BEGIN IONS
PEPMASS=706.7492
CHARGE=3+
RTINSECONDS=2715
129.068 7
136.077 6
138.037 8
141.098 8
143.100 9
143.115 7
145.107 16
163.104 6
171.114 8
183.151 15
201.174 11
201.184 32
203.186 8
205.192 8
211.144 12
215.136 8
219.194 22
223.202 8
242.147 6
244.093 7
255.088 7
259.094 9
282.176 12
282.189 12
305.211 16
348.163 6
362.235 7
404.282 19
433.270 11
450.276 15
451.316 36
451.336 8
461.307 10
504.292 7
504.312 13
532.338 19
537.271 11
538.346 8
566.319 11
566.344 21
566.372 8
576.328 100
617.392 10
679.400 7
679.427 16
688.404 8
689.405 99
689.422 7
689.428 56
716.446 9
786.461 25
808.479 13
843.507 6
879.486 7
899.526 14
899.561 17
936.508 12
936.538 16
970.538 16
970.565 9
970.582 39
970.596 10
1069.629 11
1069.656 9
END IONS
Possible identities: {"(itraq8)-GVDIPIAVLGAEIDK(itraq8)": 0.99}
Monoisotopic mass: 2117.2557 Da
Error: -14.1 ppm
Share of listed intensity explained: 47%
Bond coverage: 13 of 14
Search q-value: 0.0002
Neutral mass: 2117.226 Da
Peak labels:
451.32  y_1
566.34  y_2
679.43  y_3
808.48  y_4
936.54  y_6
362.24  b_1
461.31  b_2
576.33  b_3
689.41  b_4
786.46  b_5
899.56  b_6
970.58  b_7
1069.66  b_8
171.11  int AV
183.15  int IP-CO
211.14  int IP
242.15  int LGA
305.21  intact tag

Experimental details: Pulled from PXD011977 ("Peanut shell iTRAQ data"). The biological material was derived from Arachis hypogaea. The sample: run type: fraction series; material: shell; extract: high-pH reversed-phase peptide fraction; itraq channels: mixed treatment conditions. The sample was digested using trypsin. The mass spectrometer used for acquisition was TripleTOF 5600.